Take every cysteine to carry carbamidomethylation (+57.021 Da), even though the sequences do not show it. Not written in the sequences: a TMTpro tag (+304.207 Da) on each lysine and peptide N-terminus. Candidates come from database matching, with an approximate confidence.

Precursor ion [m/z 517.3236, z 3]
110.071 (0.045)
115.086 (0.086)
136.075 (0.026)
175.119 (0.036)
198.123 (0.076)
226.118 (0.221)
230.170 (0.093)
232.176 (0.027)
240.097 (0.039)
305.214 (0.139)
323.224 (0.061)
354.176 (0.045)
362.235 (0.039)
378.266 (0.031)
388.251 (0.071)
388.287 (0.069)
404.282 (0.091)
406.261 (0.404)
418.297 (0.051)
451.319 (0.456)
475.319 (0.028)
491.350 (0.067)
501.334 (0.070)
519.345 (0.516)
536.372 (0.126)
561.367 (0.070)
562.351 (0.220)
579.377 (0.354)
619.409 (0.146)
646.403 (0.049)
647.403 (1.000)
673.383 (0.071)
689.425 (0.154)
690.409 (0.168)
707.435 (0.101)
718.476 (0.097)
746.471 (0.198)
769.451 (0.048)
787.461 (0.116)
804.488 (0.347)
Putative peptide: TIQVPQQK
Match probability: 99%
Other contenders: nothing close
Formula: C57[13C]14H122N14[15N]4O19
Calculated mass: 1548.9485 Da
Error: +0.3 ppm
Explained intensity: 83%
Cleavages seen: 7 of 7
Species: Mus musculus
Interpreted peaks:
ion	m/z
int. PQ-CO	198.123
int. PQ	226.118
tag ion	305.214
int. PQQ	354.176
a1	378.266
b1	406.261
y1	451.319
a2	491.350
b2-H2O	501.334
b2	519.345
y2-H2O	561.367
y2-NH3	562.351
y2	579.377
a3	619.409
b3	647.403
y3-H2O	689.425
y3-NH3	690.409
y3	707.435
a4	718.476
b4	746.471
y4-NH3	787.461
y4	804.488

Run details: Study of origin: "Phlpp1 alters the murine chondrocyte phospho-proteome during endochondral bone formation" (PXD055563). The sample was prepared from Mus musculus. Sample details: material: chondrocytes; extract: total protein (unenriched); fraction: 11. Digestion of the proteins employed trypsin. The mass spectrometer used for acquisition was Orbitrap Fusion Lumos.